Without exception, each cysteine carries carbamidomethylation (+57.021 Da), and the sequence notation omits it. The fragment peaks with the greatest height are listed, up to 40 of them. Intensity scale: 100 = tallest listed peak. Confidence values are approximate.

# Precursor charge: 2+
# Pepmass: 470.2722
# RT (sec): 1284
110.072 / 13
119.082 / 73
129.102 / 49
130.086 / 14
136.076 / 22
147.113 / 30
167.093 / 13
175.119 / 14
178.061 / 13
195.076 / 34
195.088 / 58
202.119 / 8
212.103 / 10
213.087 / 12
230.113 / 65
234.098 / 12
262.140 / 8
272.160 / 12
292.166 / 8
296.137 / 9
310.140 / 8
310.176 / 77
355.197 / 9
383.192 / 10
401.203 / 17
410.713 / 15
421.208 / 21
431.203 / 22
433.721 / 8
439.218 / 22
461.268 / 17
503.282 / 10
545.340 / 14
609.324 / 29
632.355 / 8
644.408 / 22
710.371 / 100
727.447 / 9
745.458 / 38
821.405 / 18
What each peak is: y1 (175.119) | y5 (545.340) | y6 (644.408) | y7 (745.458) | b2 (195.088) | b3 (296.137) | y7-H2O (727.447) | a2 (167.093) | p-H2O++ (461.268) | TGL internal (272.160) | immonium H (110.072)
Top candidate: GHTVTGLVR (prob. 99%)
Mods: none
Theoretical neutral mass: 938.5298 Da
Mass error: +0.1 ppm
Intensity explained: 23%
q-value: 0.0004
Neutral mass: 938.530 Da
Order taken from the database: G1-H2, T5-V8

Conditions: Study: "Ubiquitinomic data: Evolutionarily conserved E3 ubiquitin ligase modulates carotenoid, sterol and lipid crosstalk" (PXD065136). Sample organism: Phaffia rhodozyma. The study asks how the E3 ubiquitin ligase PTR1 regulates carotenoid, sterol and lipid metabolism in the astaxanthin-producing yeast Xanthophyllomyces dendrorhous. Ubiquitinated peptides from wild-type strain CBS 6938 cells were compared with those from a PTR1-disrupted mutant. Conditions of this sample: strain: CBS 6938; material: cells; time: 12 h culture; extract: K-ε-GG ubiquitin remnant peptide enrichment. The enzyme used for digestion was trypsin. Spectra from Q Exactive HF-X, fragmentation method HCD.